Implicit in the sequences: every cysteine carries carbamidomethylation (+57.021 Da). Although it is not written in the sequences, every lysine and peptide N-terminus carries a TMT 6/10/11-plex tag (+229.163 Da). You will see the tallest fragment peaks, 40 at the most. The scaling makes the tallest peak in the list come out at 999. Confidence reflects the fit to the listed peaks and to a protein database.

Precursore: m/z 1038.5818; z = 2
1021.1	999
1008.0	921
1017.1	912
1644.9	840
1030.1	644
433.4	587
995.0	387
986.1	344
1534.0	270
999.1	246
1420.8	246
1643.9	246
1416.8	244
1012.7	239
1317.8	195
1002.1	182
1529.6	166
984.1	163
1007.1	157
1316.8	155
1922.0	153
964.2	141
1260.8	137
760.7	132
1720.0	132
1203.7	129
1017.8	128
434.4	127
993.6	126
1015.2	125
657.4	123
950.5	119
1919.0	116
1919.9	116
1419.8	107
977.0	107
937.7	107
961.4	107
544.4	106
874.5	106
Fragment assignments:
433.4 y2
760.7 y5
1419.8 y11
544.4 b3
657.4 b4
874.5 b6
961.4 b7
1203.7 b9
1316.8 b10
1643.9 b13
434.4 y2 isotope
Leading candidate: QSVLCGSQNIVLN(+0.98)GK
Chance of being right: 85%
Alternatives: anything else (confidence 15%)
Calculated monoisotopic mass: 2075.1451 Da
Precursor mass error: +1.9 ppm
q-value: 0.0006
Source protein: Dynactin subunit 5 (DCTN5, Q9BTE1)
Protein positions: 25-39

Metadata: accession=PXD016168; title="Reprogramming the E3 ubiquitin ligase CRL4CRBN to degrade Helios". Sample from Homo sapiens. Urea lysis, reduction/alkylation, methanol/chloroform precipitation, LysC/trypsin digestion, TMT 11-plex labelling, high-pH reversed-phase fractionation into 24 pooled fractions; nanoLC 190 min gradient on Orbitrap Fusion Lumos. Sample details: run type: fraction series; strain: Jurkat; material: cells; health: T-cell acute lymphoblastic leukemia cell line; time: 4 hours; tmt channels: vehicle (DMSO) x3, ALV1 1 µM, ALV2 1 µM; fraction: 19. Proteins were subjected to digestion with trypsin. The spectra come from Orbitrap Fusion Lumos, and fragmentation was by CID. MS2 resolution: low (0.5 m/z tolerance).